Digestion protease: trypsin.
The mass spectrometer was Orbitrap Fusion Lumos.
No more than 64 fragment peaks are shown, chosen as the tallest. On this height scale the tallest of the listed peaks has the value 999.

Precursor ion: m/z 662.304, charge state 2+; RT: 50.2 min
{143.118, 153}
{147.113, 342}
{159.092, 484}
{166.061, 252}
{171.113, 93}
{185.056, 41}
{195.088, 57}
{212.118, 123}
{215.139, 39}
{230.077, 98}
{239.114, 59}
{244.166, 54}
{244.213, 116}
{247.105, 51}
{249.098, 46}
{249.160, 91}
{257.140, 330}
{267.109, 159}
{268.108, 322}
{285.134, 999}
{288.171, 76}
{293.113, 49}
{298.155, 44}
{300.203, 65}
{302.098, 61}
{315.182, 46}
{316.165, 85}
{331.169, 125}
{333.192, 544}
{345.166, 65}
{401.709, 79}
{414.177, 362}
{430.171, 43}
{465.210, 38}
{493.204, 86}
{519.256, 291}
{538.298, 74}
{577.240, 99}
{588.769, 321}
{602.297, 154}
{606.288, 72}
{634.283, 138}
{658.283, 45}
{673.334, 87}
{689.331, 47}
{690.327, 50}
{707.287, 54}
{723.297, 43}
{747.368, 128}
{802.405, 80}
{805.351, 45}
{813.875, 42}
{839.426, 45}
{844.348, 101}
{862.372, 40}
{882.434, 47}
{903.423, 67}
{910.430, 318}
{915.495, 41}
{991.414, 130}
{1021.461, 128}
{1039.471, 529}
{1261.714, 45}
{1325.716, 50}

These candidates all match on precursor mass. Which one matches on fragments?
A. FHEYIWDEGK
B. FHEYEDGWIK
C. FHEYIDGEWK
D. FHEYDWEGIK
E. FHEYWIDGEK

Answer: C, FHEYIDGEWK.

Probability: 99%
Ions assigned:
- 147.113: y1
- 333.192: y2
- 519.256: y4
- 634.283: y5
- 747.368: y6
- 910.430: y7
- 1039.471: y8
- 588.769: y9^2+
- 285.134: b2
- 414.177: b3
- 577.240: b4
- 690.327: b5
- 805.351: b6
- 862.372: b7
- 991.414: b8
- 315.182: y2-18
- 316.165: y2-17
- 1021.461: y8-18
- 257.140: a2
- 239.114: internal-HE-28
- 249.098: internal-HE-18
- 267.109: internal-HE
- 293.113: internal-EY
- 302.098: internal-DGE
- 430.171: internal-HEY
- 159.092: Imm-W